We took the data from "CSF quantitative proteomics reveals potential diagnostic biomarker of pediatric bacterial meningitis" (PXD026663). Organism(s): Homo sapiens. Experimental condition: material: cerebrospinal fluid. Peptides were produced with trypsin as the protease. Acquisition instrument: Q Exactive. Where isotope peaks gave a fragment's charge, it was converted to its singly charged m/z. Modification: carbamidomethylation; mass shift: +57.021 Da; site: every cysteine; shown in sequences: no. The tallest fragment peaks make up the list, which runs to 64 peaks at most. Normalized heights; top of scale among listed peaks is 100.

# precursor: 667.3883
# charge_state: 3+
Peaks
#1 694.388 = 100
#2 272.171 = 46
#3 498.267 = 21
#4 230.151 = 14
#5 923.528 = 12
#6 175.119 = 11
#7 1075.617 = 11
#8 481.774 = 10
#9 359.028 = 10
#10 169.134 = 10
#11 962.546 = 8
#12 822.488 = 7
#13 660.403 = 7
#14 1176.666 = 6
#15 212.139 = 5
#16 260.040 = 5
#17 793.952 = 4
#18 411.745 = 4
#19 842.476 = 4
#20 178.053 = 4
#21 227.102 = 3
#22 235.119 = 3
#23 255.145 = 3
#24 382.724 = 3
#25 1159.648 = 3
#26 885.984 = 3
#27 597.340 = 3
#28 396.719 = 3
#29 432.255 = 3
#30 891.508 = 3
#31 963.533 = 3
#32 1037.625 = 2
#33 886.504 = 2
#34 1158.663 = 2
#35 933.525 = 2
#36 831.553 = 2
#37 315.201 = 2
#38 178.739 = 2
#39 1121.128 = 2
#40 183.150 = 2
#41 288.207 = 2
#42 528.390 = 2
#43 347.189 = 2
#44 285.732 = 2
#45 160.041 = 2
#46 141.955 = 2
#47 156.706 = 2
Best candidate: RHSSILKPPRSPLQDLR (prob. 0.90)
Explained intensity: 34% | Cleavages seen: 4 of 16 | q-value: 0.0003 | Source protein: Outer kinetochore KNL1 complex subunit KNL1 (KNL1, Q8NG31)
Fragment matches: 175.119 [y1], 288.207 [y2], 411.745 [b7 2+], 694.388 [b6], 822.488 [b7]